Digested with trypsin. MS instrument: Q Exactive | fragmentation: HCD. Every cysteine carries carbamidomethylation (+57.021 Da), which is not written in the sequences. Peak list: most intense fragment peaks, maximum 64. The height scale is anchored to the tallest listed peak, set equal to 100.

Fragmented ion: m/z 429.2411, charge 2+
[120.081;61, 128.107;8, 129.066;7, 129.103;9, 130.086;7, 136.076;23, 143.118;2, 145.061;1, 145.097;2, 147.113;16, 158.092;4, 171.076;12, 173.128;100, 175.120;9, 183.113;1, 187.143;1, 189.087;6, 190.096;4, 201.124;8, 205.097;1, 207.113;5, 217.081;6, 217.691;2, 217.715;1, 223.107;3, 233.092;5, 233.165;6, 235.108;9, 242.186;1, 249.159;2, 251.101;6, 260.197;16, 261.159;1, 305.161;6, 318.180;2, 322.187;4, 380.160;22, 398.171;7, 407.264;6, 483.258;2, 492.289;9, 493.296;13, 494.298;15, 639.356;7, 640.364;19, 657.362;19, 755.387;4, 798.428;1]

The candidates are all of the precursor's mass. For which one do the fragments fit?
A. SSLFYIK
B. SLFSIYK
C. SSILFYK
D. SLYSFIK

SLYSFIK (D). Matching the b and y ions to the spectrum gives 2 for A, 3 for B, 1 for C and 6 for D.

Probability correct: 99%
Explained peaks:
120.081	Imm-F
129.103	y1-H2O
130.086	y1-NH3
136.076	Imm-Y
147.113	y1
173.128	a2
183.113	b2-H2O
201.124	b2
207.113	int SF-CO
223.107	int YS-CO
233.092	int YS-H2O
233.165	int FI-CO
235.108	int SF
242.186	y2-H2O
251.101	int YS
260.197	y2
261.159	int FI
380.160	int YSF-H2O
398.171	int YSF
407.264	y3
494.298	y4
639.356	y5-H2O
657.362	y5